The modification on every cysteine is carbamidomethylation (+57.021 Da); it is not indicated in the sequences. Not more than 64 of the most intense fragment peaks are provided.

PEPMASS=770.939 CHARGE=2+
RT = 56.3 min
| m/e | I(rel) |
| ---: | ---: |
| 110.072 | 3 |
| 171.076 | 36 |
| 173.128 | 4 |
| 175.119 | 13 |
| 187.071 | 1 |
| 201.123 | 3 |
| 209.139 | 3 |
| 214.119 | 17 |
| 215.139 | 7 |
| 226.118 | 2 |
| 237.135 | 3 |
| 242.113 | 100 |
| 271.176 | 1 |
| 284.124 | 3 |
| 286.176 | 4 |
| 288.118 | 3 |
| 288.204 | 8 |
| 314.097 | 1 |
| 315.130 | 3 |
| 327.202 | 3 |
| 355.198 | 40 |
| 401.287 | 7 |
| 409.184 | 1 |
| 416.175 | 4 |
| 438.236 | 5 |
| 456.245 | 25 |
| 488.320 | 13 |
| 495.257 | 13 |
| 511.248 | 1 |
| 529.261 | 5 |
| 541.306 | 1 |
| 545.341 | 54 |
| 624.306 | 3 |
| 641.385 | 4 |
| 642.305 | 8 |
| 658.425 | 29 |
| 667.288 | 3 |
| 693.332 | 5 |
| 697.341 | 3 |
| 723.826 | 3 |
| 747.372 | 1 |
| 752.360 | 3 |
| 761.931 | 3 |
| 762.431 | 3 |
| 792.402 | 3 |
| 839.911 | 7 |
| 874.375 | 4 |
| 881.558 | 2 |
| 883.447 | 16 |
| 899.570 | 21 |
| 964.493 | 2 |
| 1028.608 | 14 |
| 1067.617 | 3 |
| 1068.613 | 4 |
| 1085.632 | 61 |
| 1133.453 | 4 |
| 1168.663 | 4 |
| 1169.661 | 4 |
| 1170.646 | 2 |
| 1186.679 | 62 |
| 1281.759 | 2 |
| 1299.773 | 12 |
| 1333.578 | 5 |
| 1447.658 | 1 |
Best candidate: [+42.0106]-GAALTGEQLLGSLLR
Estimated probability: 99%
Competing matches: nothing close
Modifications: acetylation on the N-terminus
Chemical formula: C67H117N19O22
Theoretical neutral mass: 1539.8621 Da
Matched intensity: 90%
Source protein: Left-right determination factor 1 (LEFTY1, O75610)
Observed mass: 1539.863 Da
Stretches of unproven order: G1-A2, Q8-L9
Fragment ions: {"y1": 175.119, "y2": 288.204, "y3": 401.287, "y4": 488.320, "y5": 545.341, "y6": 658.425, "y8": 899.570, "y9": 1028.608, "y10": 1085.632, "y11": 1186.679, "y12": 1299.773, "b2": 171.076, "b3": 242.113, "b4": 355.198, "b5": 456.245, "b7": 642.305, "b9": 883.447, "y2-NH3": 271.176, "y8-H2O": 881.558, "y10-H2O": 1067.617, "y10-NH3": 1068.613, "y11-H2O": 1168.663, "y11-NH3": 1169.661, "y12-H2O": 1281.759, "y12-H2O²⁺": 641.385, "b5-H2O": 438.236, "b6-H2O": 495.257, "b8-H2O": 752.360, "a3": 214.119, "a4": 327.202, "precursor-H2O²⁺": 761.931, "precursor-NH3²⁺": 762.431, "int(SL-CO)": 173.128, "int(GE)": 187.071, "int(SL)": 201.123, "int(LT)": 215.139, "int(ALT)": 286.176, "int(TGE)": 288.118, "int(GEQ)": 315.130, "int(TGEQ)": 416.175}

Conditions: Organism(s): Homo sapiens. The technique used to fragment the peptides was HCD.